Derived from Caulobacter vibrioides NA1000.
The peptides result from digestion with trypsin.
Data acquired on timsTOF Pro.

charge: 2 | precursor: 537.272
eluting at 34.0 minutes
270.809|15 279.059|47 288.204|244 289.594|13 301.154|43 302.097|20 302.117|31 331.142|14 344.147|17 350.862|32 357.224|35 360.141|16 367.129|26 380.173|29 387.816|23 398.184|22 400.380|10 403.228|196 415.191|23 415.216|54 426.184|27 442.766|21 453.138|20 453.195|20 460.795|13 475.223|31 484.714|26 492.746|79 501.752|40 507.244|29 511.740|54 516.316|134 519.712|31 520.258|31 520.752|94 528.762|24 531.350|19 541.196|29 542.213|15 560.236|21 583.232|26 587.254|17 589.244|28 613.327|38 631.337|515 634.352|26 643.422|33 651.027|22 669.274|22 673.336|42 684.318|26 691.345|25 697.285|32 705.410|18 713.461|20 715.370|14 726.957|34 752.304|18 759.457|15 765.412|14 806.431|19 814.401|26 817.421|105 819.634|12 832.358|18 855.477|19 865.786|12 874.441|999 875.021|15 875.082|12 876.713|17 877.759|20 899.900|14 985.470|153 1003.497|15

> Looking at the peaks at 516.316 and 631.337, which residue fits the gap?
The distance between the peaks is 115.021, which fits the residue mass of aspartate (D), 115.027.

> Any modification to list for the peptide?
No, nothing to report.

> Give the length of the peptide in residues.
Length: 9 residues.

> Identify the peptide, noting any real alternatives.
AQGWDIDLR
Reliability: secure, 99%

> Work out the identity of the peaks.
{"y2": 288.204, "internal DID": 344.147, "y3": 403.228, "b4-17": 426.184, "y8-18^2+": 492.746, "y8^2+": 501.752, "y4": 516.316, "parent-17^2+": 528.762, "b5-17": 541.196, "y5-18": 613.327, "y5": 631.337, "y6": 817.421, "y7": 874.441, "y8-17": 985.470}

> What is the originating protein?
Cobyric acid synthase (cobQ, A0A0H3C8A6), residues 311 to 319.

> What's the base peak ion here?
m/z 874.441 corresponds to y7, i.e. the last 7 residues (GWDIDLR), charge 1+.